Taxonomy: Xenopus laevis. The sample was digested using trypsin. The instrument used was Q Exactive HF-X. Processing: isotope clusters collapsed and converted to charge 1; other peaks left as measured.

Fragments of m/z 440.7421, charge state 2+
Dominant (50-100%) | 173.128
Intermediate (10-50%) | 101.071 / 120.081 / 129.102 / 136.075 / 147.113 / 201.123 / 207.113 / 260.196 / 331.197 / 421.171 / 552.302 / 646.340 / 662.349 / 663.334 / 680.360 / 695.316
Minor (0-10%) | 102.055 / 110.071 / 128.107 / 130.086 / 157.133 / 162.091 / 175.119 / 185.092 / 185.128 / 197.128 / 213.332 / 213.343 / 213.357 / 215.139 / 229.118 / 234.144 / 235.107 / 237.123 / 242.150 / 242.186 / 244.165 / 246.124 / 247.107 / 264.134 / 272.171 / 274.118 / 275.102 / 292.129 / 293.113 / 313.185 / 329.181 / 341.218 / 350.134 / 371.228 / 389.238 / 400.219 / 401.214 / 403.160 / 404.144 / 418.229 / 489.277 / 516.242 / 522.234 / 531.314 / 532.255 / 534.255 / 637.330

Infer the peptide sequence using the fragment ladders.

Neutral precursor mass: 879.470 Da, from m/z 440.7421 at charge 2+.

Take water plus a proton (19.018) as the start and read the y series from the C-terminus:
y1 147.113: +128.095 = K
y2 260.196: +113.083 = L/I
y3 389.238: +129.042 = E
y4 552.302: +163.064 = Y
y5 680.360: +128.058 = Q
Last y ion to MH+: 200.12 = perhaps L/I + S, or T + V (order unknown)

From a start of one proton (1.007), the b ions read from the N-terminal end:
b2 201.123: +200.116 = perhaps L/I + S, or T + V (order unknown)
b3 329.181: +128.058 = Q

Putting the steps together: [200.116]QYELK. This is not a full sequence. Mass does not tell L from I, so L stands for either.

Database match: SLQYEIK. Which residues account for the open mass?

Gap 200.116 -> SL (200.116)
Calculated mass 879.470 Da; observed 879.470 Da.

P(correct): 99%
Annotation: 173.128 is a2, 663.334 is y5-NH3, 680.360 is y5, 260.196 is y2, 147.113 is y1, 552.302 is y4, 662.349 is y5-H2O, 201.123 is b2, 129.102 is y1-H2O, 101.071 is imm(Q), 421.171 is internal QYE, 136.075 is imm(Y), 130.086 is y1-NH3, 293.113 is internal YE, 371.228 is y3-H2O, 403.160 is internal QYE-H2O, 292.129 is internal QY, 275.102 is internal YE-H2O, 389.238 is y3, 102.055 is imm(E), 534.255 is internal LQYE, 264.134 is internal QY-CO, 242.150 is internal LQ, 329.181 is b3, 242.186 is y2-H2O